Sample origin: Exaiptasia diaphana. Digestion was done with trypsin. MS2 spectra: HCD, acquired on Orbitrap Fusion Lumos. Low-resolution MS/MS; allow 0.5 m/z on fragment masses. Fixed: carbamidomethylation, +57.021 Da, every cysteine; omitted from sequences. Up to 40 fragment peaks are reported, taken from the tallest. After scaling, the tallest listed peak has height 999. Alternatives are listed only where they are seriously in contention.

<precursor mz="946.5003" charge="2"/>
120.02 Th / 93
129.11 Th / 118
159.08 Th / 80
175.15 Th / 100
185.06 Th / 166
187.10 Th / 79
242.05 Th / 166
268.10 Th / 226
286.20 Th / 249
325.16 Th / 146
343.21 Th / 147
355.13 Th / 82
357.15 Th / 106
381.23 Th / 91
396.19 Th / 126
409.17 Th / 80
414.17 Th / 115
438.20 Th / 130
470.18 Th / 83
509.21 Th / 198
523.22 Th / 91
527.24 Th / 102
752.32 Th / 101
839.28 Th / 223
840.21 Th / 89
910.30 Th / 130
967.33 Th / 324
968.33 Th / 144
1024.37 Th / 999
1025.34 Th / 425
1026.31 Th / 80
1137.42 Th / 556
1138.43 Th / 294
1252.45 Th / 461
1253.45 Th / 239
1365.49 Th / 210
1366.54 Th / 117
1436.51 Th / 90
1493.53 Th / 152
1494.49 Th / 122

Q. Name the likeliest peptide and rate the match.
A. IATLGALDLGGASTQNAYR
Probability correct: 0.99
Not ruled out: none

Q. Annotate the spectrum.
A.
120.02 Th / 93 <n/a>
129.11 Th / 118 <n/a>
159.08 Th / 80 <n/a>
175.15 Th / 100 <y1>
185.06 Th / 166 <b2>
187.10 Th / 79 <n/a>
242.05 Th / 166 <n/a>
268.10 Th / 226 <b3-18>
286.20 Th / 249 <b3>
325.16 Th / 146 <n/a>
343.21 Th / 147 <n/a>
355.13 Th / 82 <n/a>
357.15 Th / 106 <n/a>
381.23 Th / 91 <b4-18>
396.19 Th / 126 <n/a>
409.17 Th / 80 <y3>
414.17 Th / 115 <n/a>
438.20 Th / 130 <b5-18>
470.18 Th / 83 <n/a>
509.21 Th / 198 <b6-18>
523.22 Th / 91 <y4>
527.24 Th / 102 <b6>
752.32 Th / 101 <y6>
839.28 Th / 223 <y7>
840.21 Th / 89 <y7 isotope>
910.30 Th / 130 <y8>
967.33 Th / 324 <y9>
968.33 Th / 144 <y9 isotope>
1024.37 Th / 999 <y10>
1025.34 Th / 425 <y10 isotope>
1026.31 Th / 80 <n/a>
1137.42 Th / 556 <y11>
1138.43 Th / 294 <y11 isotope>
1252.45 Th / 461 <y12>
1253.45 Th / 239 <y12 isotope>
1365.49 Th / 210 <y13>
1366.54 Th / 117 <y13 isotope>
1436.51 Th / 90 <y14>
1493.53 Th / 152 <y15>
1494.49 Th / 122 <y15 isotope>